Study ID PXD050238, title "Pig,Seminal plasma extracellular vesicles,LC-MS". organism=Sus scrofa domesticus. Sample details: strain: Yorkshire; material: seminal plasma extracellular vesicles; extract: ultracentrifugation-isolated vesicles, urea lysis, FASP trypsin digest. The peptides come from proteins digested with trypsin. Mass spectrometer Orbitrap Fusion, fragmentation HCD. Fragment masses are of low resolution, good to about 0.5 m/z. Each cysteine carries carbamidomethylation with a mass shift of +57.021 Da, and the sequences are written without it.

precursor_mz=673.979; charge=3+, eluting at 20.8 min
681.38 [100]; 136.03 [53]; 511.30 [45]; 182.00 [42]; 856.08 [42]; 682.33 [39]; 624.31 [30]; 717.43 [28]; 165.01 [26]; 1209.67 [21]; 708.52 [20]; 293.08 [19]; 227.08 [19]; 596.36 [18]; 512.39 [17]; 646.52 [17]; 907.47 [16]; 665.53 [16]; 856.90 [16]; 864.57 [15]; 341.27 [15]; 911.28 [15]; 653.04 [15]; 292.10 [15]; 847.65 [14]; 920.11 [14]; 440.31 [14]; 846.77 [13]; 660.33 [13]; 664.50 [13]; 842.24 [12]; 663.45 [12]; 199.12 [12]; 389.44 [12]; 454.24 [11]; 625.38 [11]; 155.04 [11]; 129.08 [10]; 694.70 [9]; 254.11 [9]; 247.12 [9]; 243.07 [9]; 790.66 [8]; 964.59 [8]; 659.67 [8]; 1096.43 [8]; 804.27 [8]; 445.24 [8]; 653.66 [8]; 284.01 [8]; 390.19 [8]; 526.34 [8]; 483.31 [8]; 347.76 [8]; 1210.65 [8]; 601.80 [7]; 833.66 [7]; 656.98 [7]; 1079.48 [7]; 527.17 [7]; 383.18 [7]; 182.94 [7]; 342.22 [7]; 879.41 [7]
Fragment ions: 129.08 [a1] | 136.03 [imm Y] | 182.00 [y1] | 254.11 [b2] | 292.10 [y2-H2O] | 293.08 [y2-NH3 or b3-H2O] | 341.27 [b7++] | 445.24 [b9-H2O++] | 454.24 [b9++] | 511.30 [b5] | 512.39 [b5 isotope] | 526.34 [b11++] | 596.36 [a6 or b13-H2O++] | 624.31 [b6] | 625.38 [b6 isotope] | 663.45 [b7-H2O] | 681.38 [b7] | 682.33 [b7 isotope] | 708.52 [b15-H2O++] | 717.43 [b15++] | 856.08 [b17++] | 907.47 [b9] | 920.11 [b18++] | 964.59 [b10] | 1096.43 [y10-NH3] | 1209.67 [b13] | 1210.65 [b13 isotope]
Interpretation: RPGAELGPEGSTGHSYNQY (very strong)
Mods: none | Chemical formula: C86H126N26O31 | Calculated mass: 2018.9082 Da | Bonds covered: 11 of 18 | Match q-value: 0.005 | Measured neutral mass: 2018.915 Da | Residues the ladder does not order: R1-P2, G3-E5, P8-E9, T12-G13, H14-S15, Y16-N17